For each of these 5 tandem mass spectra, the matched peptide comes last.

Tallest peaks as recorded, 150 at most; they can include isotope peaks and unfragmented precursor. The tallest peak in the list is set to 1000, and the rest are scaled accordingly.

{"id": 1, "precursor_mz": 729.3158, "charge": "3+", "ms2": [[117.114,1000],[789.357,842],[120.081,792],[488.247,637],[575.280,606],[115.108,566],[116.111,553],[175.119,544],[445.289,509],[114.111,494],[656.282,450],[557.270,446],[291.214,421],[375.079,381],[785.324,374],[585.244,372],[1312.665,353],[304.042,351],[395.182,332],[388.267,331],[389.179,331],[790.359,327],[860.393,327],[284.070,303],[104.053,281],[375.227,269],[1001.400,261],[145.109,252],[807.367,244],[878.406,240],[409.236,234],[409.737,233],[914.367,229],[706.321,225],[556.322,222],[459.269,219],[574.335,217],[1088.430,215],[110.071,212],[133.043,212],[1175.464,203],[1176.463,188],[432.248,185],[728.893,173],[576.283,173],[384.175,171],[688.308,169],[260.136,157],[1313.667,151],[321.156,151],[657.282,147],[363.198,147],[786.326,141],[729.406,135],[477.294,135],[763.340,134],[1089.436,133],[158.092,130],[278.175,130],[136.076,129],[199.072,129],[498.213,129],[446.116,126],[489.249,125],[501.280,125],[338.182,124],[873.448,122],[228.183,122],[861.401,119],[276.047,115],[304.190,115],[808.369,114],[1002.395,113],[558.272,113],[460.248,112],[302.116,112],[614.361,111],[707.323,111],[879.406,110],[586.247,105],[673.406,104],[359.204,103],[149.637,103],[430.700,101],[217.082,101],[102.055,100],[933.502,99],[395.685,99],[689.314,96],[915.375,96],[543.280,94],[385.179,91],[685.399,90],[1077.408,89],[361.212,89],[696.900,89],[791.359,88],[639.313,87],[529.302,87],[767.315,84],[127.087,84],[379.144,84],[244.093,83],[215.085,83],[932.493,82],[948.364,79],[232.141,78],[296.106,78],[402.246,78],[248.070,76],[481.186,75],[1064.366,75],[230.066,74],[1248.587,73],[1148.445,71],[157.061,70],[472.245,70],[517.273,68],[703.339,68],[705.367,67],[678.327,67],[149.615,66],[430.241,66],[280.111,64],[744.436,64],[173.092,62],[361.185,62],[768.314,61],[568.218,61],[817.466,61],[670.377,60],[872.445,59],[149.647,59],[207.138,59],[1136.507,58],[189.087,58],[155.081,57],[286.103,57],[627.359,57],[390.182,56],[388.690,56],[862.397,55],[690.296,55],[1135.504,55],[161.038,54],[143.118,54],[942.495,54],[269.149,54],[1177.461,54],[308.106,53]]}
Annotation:
ion	m/z
y1	175.119
y2	338.182
y3	498.213
y4	585.244
y5	656.282
y6	785.324
y7	914.367
y8	1001.400
y9	1088.430
y10	1175.464
b1	260.136
b2	389.179
b3	488.247
b4	575.280
b5	706.321
b6	807.367
b7	878.406
y1-NH3	158.092
y2-NH3	321.156
y3-NH3	481.186
y4-NH3	568.218
y6-H2O	767.315
b4-H2O	557.270
b5-H2O	688.308
b6-H2O	789.357
b7-H2O	860.393
a1	232.141
a2	361.185
a3	460.248
a5	678.327
internal TA-H2O	155.081
internal TA	173.092
internal SE-CO	189.087
internal SE-H2O	199.072
internal SE	217.082
internal SC[Carbamidomethyl]	248.070
immonium E	102.055
immonium M	104.053
immonium C(cam)	133.043
immonium Y	136.076
cleaved tag	145.109
reporter ion	114.111
reporter ion	115.108
reporter ion	116.111
reporter ion	117.114
b2+i	390.182
b3+i	489.249
b4-H2O+i	558.272
b4+i	576.283
y4+i	586.247
y5+i	657.282
b5-H2O+i	689.314
b5+i	707.323
y6-H2O+i	768.314
y6+i	786.326
b6-H2O+i	790.359
b6-H2O+2i	791.359
b6+i	808.369
b7-H2O+i	861.401
b7-H2O+2i	862.397
b7+i	879.406
y7+i	915.375
y8+i	1002.395
y9+i	1089.436
y10+i	1176.463
y10+2i	1177.461
Peptide candidates:
1. [iTRAQ4plex]-DEVSMTAMSSSEEASC[Carbamidomethyl]YR isolated at M+2	0.90
Theoretical neutral mass: 2182.8939 Da | Protein: Small integral membrane protein 1 (Smim1, P0C8K7)

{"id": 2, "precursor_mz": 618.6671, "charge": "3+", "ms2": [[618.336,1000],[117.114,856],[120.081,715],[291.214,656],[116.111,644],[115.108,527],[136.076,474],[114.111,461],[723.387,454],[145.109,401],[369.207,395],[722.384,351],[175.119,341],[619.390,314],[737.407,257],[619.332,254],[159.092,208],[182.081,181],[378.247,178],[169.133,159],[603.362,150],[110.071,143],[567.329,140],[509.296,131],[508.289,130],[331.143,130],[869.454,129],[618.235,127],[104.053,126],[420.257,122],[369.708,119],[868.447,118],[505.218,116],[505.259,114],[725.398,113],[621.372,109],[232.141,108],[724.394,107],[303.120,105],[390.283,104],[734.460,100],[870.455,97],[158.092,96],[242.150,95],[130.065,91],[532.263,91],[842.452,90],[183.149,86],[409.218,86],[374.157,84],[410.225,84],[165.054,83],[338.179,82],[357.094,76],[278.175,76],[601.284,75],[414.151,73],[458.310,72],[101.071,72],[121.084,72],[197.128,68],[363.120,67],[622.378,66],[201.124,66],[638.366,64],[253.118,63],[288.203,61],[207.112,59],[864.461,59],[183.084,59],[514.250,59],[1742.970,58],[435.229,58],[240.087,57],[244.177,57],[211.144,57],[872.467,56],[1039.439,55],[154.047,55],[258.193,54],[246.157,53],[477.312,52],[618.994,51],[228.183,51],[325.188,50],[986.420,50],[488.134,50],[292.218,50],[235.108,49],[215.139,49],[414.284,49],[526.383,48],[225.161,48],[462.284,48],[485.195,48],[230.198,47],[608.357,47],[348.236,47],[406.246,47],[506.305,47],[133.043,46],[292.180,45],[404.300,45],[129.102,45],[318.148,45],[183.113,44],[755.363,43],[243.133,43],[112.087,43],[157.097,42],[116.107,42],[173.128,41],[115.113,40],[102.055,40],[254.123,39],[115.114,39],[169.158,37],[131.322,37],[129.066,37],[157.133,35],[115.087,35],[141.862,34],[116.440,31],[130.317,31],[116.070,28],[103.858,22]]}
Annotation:
ion	m/z
y1	291.214
y2	420.257
y3	567.329
y4	638.366
y5	725.398
y6	872.467
y11^2	722.384
b3	509.296
b5	737.407
b5^2	369.207
b6	868.447
parent^3	618.336
immonium Q	101.071
immonium E	102.055
immonium M	104.053
immonium H	110.071
immonium F	120.081
cleaved tag	145.109
reporter ion	114.111
reporter ion	115.108
reporter ion	115.113
reporter ion	115.114
reporter ion	116.107
reporter ion	116.111
reporter ion	117.114
immonium F+i	121.084
y1+i	292.218
b5^2+i	369.708
b6+i	869.454
b6+2i	870.455
Peptide candidates:
1. [iTRAQ4plex]-QHVLDMLFSAFEK[iTRAQ4plex] isolated at M+1	0.99
Theoretical neutral mass: 1851.9797 Da | Protein: General transcription factor IIF subunit 2 (Gtf2f2, Q8R0A0)

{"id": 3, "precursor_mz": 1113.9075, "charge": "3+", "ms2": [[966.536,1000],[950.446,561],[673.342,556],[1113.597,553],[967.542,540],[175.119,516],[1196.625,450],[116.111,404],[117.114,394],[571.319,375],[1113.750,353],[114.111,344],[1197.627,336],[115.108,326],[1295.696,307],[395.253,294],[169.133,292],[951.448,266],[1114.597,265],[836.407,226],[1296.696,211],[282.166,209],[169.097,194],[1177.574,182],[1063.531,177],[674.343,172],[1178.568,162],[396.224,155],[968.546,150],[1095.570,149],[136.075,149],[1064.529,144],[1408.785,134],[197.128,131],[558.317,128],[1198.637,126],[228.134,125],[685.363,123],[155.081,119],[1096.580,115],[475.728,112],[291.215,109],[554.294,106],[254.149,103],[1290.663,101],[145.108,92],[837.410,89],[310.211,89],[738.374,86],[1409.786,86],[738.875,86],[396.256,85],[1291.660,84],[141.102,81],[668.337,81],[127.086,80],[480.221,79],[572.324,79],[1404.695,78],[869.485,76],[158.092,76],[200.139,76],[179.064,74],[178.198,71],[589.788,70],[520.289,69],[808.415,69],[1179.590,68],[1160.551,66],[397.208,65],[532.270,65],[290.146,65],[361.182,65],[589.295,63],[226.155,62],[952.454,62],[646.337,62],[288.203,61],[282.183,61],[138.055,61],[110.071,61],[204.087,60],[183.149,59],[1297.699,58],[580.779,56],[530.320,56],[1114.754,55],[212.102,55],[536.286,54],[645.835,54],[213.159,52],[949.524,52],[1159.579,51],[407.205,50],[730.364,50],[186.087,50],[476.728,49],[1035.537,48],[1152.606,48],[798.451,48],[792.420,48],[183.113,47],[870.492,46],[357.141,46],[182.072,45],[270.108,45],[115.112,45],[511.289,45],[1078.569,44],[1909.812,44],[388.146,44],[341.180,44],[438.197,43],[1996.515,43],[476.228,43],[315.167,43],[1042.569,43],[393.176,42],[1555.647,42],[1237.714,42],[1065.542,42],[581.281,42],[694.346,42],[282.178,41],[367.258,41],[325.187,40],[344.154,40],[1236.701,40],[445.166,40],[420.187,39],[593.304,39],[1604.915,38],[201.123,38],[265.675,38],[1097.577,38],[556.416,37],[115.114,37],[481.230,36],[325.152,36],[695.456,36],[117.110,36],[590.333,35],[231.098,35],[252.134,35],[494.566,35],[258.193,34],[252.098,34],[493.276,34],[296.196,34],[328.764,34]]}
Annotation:
ion	m/z
y1	175.119
y2	290.146
y3	361.182
y5	571.319
y6	685.363
y7	798.451
y8	869.485
y9	966.536
y10	1095.570
y11	1196.625
y12	1295.696
y13	1408.785
y15	1604.915
b1	282.166
b2	395.253
b3	558.317
b4	673.342
b5	836.407
b6	950.446
b6^2	475.728
b7	1063.531
b7^2	532.270
b8	1177.574
b8^2	589.295
b9	1290.663
b9^2	645.835
b10	1404.695
b11^2	738.374
y1-NH3	158.092
y3-NH3	344.154
y5-NH3	554.294
y6-NH3	668.337
y11-NH3	1179.590
b8-H2O	1159.579
b8-NH3	1160.551
b8-NH3^2	580.779
b10-NH3^2	694.346
a2	367.258
a3	530.320
a5	808.415
a7	1035.537
internal GP-CO	127.086
internal PA-CO	141.102
internal GP	155.081
internal PA	169.097
internal PV-CO	169.133
internal VT-H2O	183.113
internal NA	186.087
internal PV	197.128
internal NL-CO	200.139
internal VT	201.123
internal NP	212.102
internal VL	213.159
internal NL	228.134
internal TE	231.098
internal GPV	254.149
internal DGP	270.108
internal PAL	282.183
internal PVL	310.211
internal LNP	325.187
internal SDGP	357.141
internal NASD	388.146
internal PALN	396.224
internal PLAD	397.208
internal PALNP	493.276
immonium H	110.071
immonium Y	136.075
cleaved tag	145.108
reporter ion	114.111
reporter ion	115.108
reporter ion	115.112
reporter ion	115.114
reporter ion	116.111
reporter ion	117.110
reporter ion	117.114
b2+i	396.256
b6^2+i	476.228
b6^2+2i	476.728
y5+i	572.324
b8-NH3^2+i	581.281
b9^2+i	646.337
b4+i	674.343
b11^2+i	738.875
b5+i	837.410
y8+i	870.492
b6+i	951.448
b6+2i	952.454
y9+i	967.542
y9+2i	968.546
b7+i	1064.529
y10+i	1096.580
y10+2i	1097.577
b8+i	1178.568
y11+i	1197.627
y11+2i	1198.637
b9+i	1291.660
y12+i	1296.696
y12+2i	1297.699
y13+i	1409.786
Peptide candidates:
1. [iTRAQ4plex]-HIYDYNLNLNASDGPVLVTEPALNPLADR isolated at M+1	0.99
Theoretical neutral mass: 3337.7065 Da | Protein: Actin-related protein T3 (Actrt3, Q8BXF8)

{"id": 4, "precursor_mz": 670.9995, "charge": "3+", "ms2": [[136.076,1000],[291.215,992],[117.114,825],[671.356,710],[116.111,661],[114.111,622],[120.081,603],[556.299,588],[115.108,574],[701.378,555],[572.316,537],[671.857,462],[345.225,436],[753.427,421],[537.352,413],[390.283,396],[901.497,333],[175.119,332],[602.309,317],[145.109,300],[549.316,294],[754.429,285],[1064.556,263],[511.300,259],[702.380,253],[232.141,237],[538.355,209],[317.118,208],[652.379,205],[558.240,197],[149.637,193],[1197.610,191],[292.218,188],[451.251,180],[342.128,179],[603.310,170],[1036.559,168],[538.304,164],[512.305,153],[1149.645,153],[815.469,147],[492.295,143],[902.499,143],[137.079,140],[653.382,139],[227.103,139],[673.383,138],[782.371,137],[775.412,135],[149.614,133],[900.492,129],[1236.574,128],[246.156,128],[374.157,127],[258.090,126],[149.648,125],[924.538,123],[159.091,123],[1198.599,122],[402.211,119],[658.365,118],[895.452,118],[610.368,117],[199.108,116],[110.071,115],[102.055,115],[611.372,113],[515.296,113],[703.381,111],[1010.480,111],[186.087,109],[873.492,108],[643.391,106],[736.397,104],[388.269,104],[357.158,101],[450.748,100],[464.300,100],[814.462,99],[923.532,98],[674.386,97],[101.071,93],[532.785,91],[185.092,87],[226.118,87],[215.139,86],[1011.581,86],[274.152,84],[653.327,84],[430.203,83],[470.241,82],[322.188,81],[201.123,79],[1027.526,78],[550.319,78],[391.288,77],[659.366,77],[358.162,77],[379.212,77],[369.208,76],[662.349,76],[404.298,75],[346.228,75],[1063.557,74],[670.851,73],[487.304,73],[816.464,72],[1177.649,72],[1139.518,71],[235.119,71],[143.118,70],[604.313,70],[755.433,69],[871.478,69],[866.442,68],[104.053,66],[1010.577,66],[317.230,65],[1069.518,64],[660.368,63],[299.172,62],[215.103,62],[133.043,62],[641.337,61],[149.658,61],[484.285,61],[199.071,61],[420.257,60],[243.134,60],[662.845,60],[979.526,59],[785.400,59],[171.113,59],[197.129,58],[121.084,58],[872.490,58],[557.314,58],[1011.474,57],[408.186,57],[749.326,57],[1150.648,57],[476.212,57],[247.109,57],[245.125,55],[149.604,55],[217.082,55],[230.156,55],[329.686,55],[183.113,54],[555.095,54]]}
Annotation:
ion	m/z
y1	175.119
y4	538.304
y5	653.327
y6	782.371
y7	895.452
y8	1010.480
y9	1139.518
y10	1236.574
b1	232.141
b2	379.212
b3	492.295
b4	549.316
b6	775.412
y2-NH3	245.125
y3-NH3	408.186
a3	464.300
internal PED	342.128
internal EDL	358.162
immonium E	102.055
immonium F	120.081
immonium Y	136.076
cleaved tag	145.109
reporter ion	114.111
reporter ion	115.108
reporter ion	116.111
reporter ion	117.114
immonium F+i	121.084
immonium Y+i	137.079
b4+i	550.319
Peptide candidates:
1. [iTRAQ4plex]-SFLGPEPEDLEDLYSR	0.99
Theoretical neutral mass: 2009.9704 Da | Mass error: +3.1 ppm | Protein: 26S proteasome regulatory subunit 6B (Psmc4, P54775)

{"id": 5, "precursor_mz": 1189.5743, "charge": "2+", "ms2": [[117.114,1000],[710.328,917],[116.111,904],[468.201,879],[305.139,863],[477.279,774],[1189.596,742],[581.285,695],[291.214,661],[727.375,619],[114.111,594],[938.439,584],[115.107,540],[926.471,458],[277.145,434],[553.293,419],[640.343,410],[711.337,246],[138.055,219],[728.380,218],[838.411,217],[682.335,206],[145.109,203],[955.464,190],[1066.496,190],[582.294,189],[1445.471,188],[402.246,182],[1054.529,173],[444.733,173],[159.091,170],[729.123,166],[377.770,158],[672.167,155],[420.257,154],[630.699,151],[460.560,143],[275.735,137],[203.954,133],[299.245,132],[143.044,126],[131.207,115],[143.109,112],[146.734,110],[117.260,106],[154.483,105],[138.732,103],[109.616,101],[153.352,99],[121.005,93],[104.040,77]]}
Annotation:
ion	m/z
y1	291.214
y2	420.257
y3	477.279
y4	640.343
y5	727.375
y7	926.471
y8	1054.529
y15^2	955.464
b1	305.139
b2	468.201
b3	581.285
b4	710.328
b6	938.439
b7	1066.496
y2-H2O	402.246
y6-NH3	838.411
a1	277.145
a3	553.293
a4	682.335
immonium W	159.091
cleaved tag	145.109
reporter ion	114.111
reporter ion	115.107
reporter ion	116.111
reporter ion	117.114
b4+i	711.337
y5+i	728.380
Peptide candidates:
1. [iTRAQ4plex]-C[Carbamidomethyl]YLELDQAWQAQSYGEK[iTRAQ4plex] isolated at M+1	0.99
Theoretical neutral mass: 2376.1300 Da | Protein: Outer dynein arm-docking complex subunit 4 (Odad4, Q9D4B2)

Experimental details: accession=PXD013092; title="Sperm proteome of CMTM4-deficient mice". The biological material was derived from Mus musculus. The sample: material: sperm; itraq mix: Cmtm4 knockout and wild type. enzyme=trypsin. The measurements were made on Q Exactive.